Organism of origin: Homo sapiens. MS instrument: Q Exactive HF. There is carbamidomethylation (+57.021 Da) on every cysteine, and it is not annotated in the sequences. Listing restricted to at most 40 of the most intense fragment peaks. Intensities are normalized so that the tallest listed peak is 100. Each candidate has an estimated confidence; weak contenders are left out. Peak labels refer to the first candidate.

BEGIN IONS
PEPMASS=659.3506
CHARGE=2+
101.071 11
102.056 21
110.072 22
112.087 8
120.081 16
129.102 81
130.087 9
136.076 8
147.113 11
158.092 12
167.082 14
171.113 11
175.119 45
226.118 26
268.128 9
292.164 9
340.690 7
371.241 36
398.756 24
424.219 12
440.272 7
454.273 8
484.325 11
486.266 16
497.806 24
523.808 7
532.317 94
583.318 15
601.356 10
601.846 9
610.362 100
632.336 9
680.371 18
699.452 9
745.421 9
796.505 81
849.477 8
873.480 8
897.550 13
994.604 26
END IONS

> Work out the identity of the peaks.
175.119 (y1 +R); 371.241 (y3 +PV); 484.325 (y4 +I); 699.452 (y6 +SK); 796.505 (y7 +P); 398.756 (y7^2+); 897.550 (y8 +T); 994.604 (y9 +P); 497.806 (y9^2+); 158.092 (y1-NH3); 440.272 (y8-H2O^2+); 532.317 (y10-H3PO4^2+); 226.118 (b3-H3PO4); 424.219 (b5-H3PO4); 849.477 (b9-H3PO4); 129.102 (a2); 610.362 (parent-H3PO4^2+); 112.087 (immonium R-NH3)

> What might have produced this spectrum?
1) GVS[Phospho]PTPSKIPVR, 99%

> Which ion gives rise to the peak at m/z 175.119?
At m/z 175.119: y1, corresponding to the last residue (R), charge 1+.

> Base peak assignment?
Assignment for m/z 610.362: parent-H3PO4^2+, i.e. the whole peptide after loss of phosphoric acid.